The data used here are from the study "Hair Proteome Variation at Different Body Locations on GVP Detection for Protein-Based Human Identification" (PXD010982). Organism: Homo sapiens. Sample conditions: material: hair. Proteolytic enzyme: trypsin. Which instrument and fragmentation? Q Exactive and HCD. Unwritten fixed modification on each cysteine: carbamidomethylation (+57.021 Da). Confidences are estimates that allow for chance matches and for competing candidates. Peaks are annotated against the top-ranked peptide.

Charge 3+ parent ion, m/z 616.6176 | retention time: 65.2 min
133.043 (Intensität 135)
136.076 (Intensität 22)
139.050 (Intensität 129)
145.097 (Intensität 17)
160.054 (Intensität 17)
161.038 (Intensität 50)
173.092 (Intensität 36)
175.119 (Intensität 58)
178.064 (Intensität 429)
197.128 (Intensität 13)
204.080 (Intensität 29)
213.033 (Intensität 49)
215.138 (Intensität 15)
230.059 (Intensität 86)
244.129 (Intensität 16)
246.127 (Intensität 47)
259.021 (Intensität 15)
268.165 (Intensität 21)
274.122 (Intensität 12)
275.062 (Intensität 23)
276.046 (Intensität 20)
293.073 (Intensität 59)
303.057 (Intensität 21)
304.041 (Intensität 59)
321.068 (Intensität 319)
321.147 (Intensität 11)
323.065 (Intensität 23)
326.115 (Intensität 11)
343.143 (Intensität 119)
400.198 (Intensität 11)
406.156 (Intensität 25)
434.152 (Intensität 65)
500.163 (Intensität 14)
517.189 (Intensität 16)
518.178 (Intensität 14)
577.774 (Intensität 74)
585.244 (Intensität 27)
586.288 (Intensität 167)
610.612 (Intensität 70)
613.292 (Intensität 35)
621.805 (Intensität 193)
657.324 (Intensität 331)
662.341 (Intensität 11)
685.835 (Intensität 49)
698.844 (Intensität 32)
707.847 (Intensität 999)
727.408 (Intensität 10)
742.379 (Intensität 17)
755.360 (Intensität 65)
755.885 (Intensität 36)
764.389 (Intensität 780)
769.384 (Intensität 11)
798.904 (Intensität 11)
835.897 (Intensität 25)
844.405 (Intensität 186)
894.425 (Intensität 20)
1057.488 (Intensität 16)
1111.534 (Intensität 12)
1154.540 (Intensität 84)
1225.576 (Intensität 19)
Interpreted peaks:
y1 +R	175.119
y4 +SCY	585.244
y9++	586.288
y10++ +A	621.805
y11++ +A	657.324
y12++ +T	707.847
y13++ +I	764.389
y14++ +C	844.405
b2 +CC	321.068
b3 +I	434.152
y7-NH3	894.425
y8-NH3	1057.488
y9-NH3	1154.540
y9-NH3++	577.774
y10-NH3	1225.576
y10-NH3++	613.292
y12-H2O++	698.844
y14-NH3++	835.897
b2-H2O	303.057
b4-H2O	517.189
a1	133.043
a2	293.073
a3	406.156
prec-H2O+++	610.612
int. TA-CO	145.097
int. TA	173.092
int. IT-H2O	197.128
int. IT	215.138
int. TAA	244.129
int. CI-CO	246.127
int. CI	274.122
Y immonium	136.076
Candidate: CCITAAPYRGISCYR (prob. 0.99)
Modifications: only the fixed ones | Calculated monoisotopic mass: 1846.8277 Da | Bond coverage: 8 of 14 | Order not fixed by the main ion series: P7-I11, S12-Y14